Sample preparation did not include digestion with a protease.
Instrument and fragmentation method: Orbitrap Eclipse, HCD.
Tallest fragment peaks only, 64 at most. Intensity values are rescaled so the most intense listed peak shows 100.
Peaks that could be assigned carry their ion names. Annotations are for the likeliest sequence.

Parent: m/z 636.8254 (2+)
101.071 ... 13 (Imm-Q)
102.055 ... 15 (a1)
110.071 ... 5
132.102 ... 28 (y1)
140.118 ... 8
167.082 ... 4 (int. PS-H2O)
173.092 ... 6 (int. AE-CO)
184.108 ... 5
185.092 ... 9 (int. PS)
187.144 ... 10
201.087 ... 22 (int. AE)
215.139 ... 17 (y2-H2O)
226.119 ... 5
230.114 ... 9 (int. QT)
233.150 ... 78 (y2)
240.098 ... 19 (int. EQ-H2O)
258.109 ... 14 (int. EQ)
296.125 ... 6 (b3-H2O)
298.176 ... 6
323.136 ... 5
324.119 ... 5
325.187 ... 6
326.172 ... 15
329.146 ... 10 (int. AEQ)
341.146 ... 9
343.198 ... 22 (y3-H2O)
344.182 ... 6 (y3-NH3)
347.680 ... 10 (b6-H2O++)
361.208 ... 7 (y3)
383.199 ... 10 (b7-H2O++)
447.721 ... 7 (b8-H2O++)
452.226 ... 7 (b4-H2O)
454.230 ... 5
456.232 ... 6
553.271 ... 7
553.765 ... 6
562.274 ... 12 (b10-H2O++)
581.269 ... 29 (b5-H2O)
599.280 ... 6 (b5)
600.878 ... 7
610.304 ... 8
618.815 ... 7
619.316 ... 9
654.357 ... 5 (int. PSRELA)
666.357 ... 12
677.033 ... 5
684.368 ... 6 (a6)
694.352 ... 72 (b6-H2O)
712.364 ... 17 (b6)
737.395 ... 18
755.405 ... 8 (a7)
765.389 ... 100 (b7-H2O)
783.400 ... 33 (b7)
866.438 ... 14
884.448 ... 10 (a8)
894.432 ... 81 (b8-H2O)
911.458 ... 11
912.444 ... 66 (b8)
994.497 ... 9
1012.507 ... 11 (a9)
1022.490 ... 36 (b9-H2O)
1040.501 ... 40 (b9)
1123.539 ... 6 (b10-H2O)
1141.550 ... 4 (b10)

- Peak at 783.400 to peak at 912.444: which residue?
  Gap: 129.044 | Match: glutamate (E) | Residue mass: 129.043

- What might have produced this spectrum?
  1) EPSRELAEQTL (prob. 0.99)

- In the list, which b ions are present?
  b5, b6, b7, b8, b9 and b10.

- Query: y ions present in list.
  y1, y2 and y3.